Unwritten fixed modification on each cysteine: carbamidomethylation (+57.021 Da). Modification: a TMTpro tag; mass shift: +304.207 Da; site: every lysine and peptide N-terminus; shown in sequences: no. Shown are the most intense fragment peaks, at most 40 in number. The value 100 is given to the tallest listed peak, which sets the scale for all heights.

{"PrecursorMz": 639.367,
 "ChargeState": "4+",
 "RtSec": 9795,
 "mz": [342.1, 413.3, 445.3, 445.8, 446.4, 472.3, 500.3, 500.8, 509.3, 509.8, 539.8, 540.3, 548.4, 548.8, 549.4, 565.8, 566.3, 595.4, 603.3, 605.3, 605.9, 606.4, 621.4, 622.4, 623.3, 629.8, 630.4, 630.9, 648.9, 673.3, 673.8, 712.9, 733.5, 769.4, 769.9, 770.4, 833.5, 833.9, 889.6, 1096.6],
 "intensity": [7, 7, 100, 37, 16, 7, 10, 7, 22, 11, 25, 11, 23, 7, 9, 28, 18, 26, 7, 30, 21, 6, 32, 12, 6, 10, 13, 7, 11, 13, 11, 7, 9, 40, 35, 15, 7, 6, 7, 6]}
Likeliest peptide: DLSILSYLSQLQPPM[+15.9949]PK
Match confidence: secure
Share of listed intensity explained: 47%
Bonds covered: 8 of 16
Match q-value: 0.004
Protein's organism: Homo sapiens
Neutral mass: 2553.439 Da
Marked peaks:
548.4: y2
889.6: y5
445.3: y5(2+)
509.3: y6(2+)
565.8: y7(2+)
629.8: y8(2+)
673.3: y9(2+)
733.5: b4
1096.6: b7
548.8: b7(2+)
605.3: b8(2+)
648.9: b9(2+)
712.9: b10(2+)
769.4: b11(2+)
833.5: b12(2+)

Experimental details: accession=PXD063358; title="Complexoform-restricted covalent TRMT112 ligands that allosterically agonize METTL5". Sampled organism(s): Homo sapiens. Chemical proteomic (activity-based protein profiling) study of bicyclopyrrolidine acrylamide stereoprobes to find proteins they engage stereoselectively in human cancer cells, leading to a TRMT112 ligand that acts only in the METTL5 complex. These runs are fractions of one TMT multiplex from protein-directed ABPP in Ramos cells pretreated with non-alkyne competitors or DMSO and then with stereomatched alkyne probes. The sample: strain: Ramos; material: cells; extract: streptavidin enrichment of probe-labelled proteins (protein-directed ABPP); method: TMT multiplex, MS3, Orbitrap; multiplexed conditions: DMSO or competitors FWG-1A, FWG-1B, FWG-2A, FWG-2B (50 µM, 3 h) followed by alkyne probes FWG-3A, FWG-3B, FWG-4A, FWG-4B (10 µM, 1 h); fraction: 01. Protease used: trypsin. The peptide ions were fragmented by CID. Fragments were measured at unit resolution, so match them within 0.5 m/z.